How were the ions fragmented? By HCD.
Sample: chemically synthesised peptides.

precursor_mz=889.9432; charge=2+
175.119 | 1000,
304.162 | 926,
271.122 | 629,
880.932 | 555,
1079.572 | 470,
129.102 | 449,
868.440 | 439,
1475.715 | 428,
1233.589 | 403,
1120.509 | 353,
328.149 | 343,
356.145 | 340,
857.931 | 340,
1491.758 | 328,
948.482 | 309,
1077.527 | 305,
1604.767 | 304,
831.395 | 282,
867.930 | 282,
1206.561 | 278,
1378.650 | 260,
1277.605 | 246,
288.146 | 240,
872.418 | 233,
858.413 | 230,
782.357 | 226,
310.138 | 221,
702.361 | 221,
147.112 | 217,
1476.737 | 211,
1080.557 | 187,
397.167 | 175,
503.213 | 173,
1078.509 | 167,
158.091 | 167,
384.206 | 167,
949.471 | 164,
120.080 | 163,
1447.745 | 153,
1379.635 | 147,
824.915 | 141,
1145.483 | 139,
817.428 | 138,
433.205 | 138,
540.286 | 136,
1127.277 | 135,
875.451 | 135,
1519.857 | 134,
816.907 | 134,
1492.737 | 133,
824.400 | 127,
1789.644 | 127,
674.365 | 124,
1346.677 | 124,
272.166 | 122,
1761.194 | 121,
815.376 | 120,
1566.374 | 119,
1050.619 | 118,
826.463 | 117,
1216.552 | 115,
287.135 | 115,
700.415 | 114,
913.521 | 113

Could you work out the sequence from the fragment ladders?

The 2+ precursor at m/z 889.9432 corresponds to a neutral mass of 1777.872 Da.

y fragments, read from the C-terminus, starting with one water and one proton (19.018):
y1 175.119: +156.101 = R
y2 304.162: +129.043 = E
y3 433.205: +129.043 = E
y 817.428: +384.223 = residues left unassigned
y 948.482: +131.054 = M
y 1077.527: +129.045 = E
y 1206.561: +129.034 = E
y 1277.605: +71.044 = A
y 1378.650: +101.045 = T
End of the y ladder to MH+: 400.23 = residues left unassigned

Starting from a proton (1.007), the b series reads from the N-terminus:
b2 288.146: +287.139 = a gap that fits M + R, or T + W (order open)
b 702.361: +414.215 = residues left unassigned
b 831.395: +129.034 = E
b 1120.509: +289.114 = residues left unassigned
b 1233.589: +113.080 = L/I
b 1346.677: +113.088 = L/I
b 1475.715: +129.038 = E
b 1604.767: +129.052 = E
Delta (MH+ - H2O - last b): 156.10 = R

Between the cleavages of b 288.146 and y 1378.650, by the precursor mass: 113.09 = L/I
Between the cleavages of b 1120.509 and y 817.428, by the precursor mass: 158.05 = a gap that fits A + S, or G + T (order open)

From these steps alone: [287.139 Da]LTAEEM[158.05 Da]LLEER. Mass does not tell L from I, so L stands for either.

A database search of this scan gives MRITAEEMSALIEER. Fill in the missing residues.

287.139: MR, 287.142 by calculation
158.05: SA, 158.069 by calculation
Calculated mass 1777.870 Da; observed 1777.872 Da.

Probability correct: 99%
Annotated peaks:
m/z 158.09: y1-NH3+
m/z 175.12: y1+
m/z 271.12: b2-NH3+
m/z 287.14: y2-NH3+
m/z 288.15: b2+
m/z 304.16: y2+
m/z 384.21: b3-NH3+
m/z 433.21: y3+
m/z 674.37: a6+
m/z 702.36: b6+
m/z 817.43: y7+
m/z 831.40: b7+
m/z 880.93: prec-H2O++
m/z 948.48: y8+
m/z 1077.53: y9+
m/z 1120.51: b10+
m/z 1206.56: y10+
m/z 1216.55: b11-NH3+
m/z 1233.59: b11+
m/z 1277.61: y11+
m/z 1346.68: b12+
m/z 1378.65: y12+
m/z 1475.72: b13+
m/z 1491.76: y13+
m/z 1604.77: b14+